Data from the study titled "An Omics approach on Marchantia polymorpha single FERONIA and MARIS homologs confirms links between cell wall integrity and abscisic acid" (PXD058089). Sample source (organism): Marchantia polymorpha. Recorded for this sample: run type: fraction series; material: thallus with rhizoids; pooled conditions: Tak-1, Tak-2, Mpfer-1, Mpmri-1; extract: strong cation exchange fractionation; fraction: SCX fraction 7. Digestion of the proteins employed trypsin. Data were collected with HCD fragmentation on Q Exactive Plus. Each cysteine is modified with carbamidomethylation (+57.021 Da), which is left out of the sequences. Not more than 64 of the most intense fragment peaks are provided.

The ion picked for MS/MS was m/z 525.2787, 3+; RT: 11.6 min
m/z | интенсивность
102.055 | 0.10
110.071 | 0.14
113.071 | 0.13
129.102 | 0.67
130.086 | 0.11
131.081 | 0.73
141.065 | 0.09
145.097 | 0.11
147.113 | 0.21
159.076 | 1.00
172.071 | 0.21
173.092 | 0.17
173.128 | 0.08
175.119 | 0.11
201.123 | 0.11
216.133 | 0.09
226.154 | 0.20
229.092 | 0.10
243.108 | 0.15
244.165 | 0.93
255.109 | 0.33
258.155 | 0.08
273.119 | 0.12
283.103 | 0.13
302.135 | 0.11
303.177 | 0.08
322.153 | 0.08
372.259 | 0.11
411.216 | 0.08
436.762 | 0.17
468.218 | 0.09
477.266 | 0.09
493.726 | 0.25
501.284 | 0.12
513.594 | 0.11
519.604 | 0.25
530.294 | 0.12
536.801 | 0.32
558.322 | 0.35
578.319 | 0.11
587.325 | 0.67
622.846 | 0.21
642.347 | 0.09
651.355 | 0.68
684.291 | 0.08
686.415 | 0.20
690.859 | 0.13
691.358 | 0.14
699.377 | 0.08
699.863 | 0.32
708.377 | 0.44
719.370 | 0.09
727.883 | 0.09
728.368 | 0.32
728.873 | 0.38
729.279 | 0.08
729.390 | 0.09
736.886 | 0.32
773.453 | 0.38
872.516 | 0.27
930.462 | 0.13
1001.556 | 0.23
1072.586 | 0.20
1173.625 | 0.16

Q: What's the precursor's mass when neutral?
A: (m/z − 1.00728) × 3 = 1572.814 Da.

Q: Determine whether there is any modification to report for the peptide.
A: None.

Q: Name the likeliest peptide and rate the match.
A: TGNGATAEVSKGEKPK, 99%

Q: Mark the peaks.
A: 159.076: b2+; 244.165: y2+; 131.081: a2+; 651.355: y13++; 587.325: y11++; 129.102: y1-H2O+; 708.377: y14++; 728.873: y15-NH3++ 13C; 773.453: y7+; 558.322: y5+; 255.109: b3-H2O+; 736.886: y15++; 699.863: y14-NH3++; 728.368: y15-NH3++; 536.801: y10++; 872.516: y8+; 519.604: p-NH3+++; 1001.556: y9+; 622.846: y12++; 172.071: internal GN; 147.113: y1+; 226.154: y2-H2O+; 1072.586: y10+; 686.415: y6+; 436.762: y8++; 173.092: internal AT; 243.108: internal NGA; 501.284: y9++; 273.119: b3+; 302.135: internal TAE; 145.097: internal AT-CO; 372.259: y3+; 578.319: y11-H2O++; 130.086: y1-NH3+; 229.092: internal GNG; 102.055: immonium E; 141.065: b2-H2O+; 216.133: internal SK; 642.347: y13-H2O++; 727.883: y15-H2O++; 684.291: b8-H2O+; 699.377: y14-H2O++

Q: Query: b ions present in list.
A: b2 and b3.

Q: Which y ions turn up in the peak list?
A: y1, y2, y3, y5, y6, y7, y8, y9, y10, y11, y12, y13, y14 and y15.

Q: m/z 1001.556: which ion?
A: The ion observed at m/z 1001.556 is y9+. It represents the last 9 residues (EVSKGEKPK), charge 1+.